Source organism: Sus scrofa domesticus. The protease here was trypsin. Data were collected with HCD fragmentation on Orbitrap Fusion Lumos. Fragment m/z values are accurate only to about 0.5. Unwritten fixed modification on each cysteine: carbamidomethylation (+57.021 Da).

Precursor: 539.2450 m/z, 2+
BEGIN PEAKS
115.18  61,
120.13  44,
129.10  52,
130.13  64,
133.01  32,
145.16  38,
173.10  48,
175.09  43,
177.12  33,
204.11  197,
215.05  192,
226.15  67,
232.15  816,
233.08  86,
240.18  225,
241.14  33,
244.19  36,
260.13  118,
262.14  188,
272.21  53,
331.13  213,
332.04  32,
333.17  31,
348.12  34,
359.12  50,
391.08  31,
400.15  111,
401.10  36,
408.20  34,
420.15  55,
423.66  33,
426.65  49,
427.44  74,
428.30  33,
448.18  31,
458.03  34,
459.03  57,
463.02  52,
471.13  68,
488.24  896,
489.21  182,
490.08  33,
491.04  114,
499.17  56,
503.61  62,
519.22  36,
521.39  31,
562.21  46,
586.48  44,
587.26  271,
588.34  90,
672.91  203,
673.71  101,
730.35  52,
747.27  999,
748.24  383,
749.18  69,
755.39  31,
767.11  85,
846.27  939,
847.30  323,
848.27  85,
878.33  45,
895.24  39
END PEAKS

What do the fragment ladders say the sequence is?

The neutral mass of the precursor (m/z 539.2450, 2+) is 1076.475 Da.

Beginning at water plus a proton (19.018), read the y ions from the C-terminus:
y1 175.09: +156.07 = R
y2 262.14: +87.05 = S
y3 391.08: +128.94 = E
y4 488.24: +97.16 = P
y5 587.26: +99.02 = V
y6 747.27: +160.01 = C(+57.02)
y7 846.27: +99.00 = V
MH+ - last y ion: 231.21 = perhaps A + C(+57.02) (order unknown)

b ions in order from the N-terminus, measured from a proton (1.007):
b2 232.15: +231.14 = perhaps A + C(+57.02) (order unknown)
b3 331.13: +98.98 = V
b4 491.04: +159.91 = C(+57.02)

These steps get as far as <gap 231.14>VCVPESR, leaving the gaps open.

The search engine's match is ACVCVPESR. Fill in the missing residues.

231.14 = AC[+57.0215] (calculated 231.068)
Peptide mass: 1076.474 Da (calculated).

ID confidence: secure
Peak assignments: y6 = 747.27, y7 = 846.27, y4 = 488.24, b2 = 232.15, y6+i = 748.24, y7+i = 847.30, y5 = 587.26, b3 = 331.13, a2 = 204.11, b2-17 = 215.05, y2 = 262.14, y4+i = 489.21, b4 = 491.04, y5+i = 588.34, y6-17 = 730.35, a5 = 562.21, y1 = 175.09, y2-18 = 244.19, y7^2 = 423.66, y3 = 391.08